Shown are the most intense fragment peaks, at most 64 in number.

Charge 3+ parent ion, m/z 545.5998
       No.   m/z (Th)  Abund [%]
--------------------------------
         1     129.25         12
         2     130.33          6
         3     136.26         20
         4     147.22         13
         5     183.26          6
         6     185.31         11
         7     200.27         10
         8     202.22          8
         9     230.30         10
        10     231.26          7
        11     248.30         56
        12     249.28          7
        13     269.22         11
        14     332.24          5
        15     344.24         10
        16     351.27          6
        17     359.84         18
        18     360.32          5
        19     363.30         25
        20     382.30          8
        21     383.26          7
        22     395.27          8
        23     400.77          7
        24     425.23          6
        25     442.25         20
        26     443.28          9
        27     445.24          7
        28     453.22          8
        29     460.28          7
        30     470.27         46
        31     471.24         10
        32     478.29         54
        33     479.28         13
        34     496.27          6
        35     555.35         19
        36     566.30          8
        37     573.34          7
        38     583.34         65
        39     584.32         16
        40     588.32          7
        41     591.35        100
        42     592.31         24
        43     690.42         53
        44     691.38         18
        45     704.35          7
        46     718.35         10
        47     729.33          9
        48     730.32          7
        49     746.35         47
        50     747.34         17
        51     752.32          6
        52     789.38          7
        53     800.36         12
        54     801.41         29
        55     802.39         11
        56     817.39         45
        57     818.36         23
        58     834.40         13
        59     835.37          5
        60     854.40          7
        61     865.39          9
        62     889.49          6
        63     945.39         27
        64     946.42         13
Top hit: SNMHIYAQVIDDTK 0.99
Chemical formula: C70H111N19O24S; Error: +0.3 ppm; Share of listed intensity explained: 77%; Bond coverage: 10 of 13; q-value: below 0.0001; Species: Trichodesmium erythraeum; Order taken from the database: S1-N2, M3-H4, I5-Y6
Peak labels: 129.25 is y1-18; 136.26 is Imm-Y; 147.22 is y1; 202.22 is b2; 230.30 is y2-18; 248.30 is y2; 363.30 is y3; 442.25 is a4; 445.24 is y8(2+); 453.22 is b4-17; 460.28 is y4-18; 470.27 is b4; 471.24 is b4 iso1; 478.29 is y4; 479.28 is y4 iso1; 555.35 is a5; 566.30 is b5-17; 573.34 is y5-18; 583.34 is b5 or y10(2+); 591.35 is y5; 592.31 is y5 iso1; 690.42 is y6; 691.38 is y6 iso1; 718.35 is a6; 729.33 is b6-17; 746.35 is b6; 747.34 is b6 iso1; 801.41 is y7-17; 802.39 is y7-17 iso1; 817.39 is b7; 818.36 is b7 iso1; 889.49 is y8; 945.39 is b8; 946.42 is b8 iso1

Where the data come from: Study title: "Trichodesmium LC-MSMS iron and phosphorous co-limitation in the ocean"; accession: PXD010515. In terms of species, the sample is from Trichodesmium erythraeum IMS101. Sample details: strain: IMS101. The proteins underwent trypsin digestion. Instrument | Orbitrap Fusion. The fragment scans are low resolution (about ±0.5 m/z).